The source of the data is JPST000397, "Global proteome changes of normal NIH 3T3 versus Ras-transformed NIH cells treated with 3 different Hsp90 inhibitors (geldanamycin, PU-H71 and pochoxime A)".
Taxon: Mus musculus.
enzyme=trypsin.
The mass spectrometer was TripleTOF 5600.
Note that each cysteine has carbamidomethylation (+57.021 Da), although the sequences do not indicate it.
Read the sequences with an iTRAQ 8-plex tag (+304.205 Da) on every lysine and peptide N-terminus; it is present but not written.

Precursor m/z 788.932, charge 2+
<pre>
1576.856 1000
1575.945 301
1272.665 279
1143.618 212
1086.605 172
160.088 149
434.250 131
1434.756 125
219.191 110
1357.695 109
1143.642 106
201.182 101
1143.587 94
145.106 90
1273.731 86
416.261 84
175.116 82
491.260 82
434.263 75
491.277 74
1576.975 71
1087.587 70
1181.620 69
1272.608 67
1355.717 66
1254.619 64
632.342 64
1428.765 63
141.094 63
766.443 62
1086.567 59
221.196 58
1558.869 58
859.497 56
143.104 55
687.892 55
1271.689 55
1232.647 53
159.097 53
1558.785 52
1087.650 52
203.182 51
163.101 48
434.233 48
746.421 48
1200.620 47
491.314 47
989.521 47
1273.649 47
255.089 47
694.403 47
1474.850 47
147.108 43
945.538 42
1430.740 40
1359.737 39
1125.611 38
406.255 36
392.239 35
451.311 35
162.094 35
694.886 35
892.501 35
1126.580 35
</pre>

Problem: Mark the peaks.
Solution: [(175.116, "y1 +R"), (416.261, "y4 +AAV"), (632.342, "y6 +SE"), (892.501, "y8 +FI"), (1086.605, "y10 +PP"), (1143.618, "y11 +G"), (434.250, "b1 +E"), (491.277, "b2 +G"), (945.538, "b6"), (1232.647, "b9 +SEA"), (1125.611, "y11-H2O"), (1126.580, "y11-NH3"), (1143.587, "b8-H2O"), (406.255, "a1"), (1576.856, "precursor")]

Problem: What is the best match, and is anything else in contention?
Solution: EGPPFISEAAVR
Match confidence: 0.99

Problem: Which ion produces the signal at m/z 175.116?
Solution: mz=175.116; ion=y1; description=the last residue (R), charge 1+

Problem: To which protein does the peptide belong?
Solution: ER membrane protein complex subunit 6 (Emc6, Q9CQW0), residues 9 to 20.

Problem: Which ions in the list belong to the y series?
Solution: y1, y4, y6, y8, y10 and y11.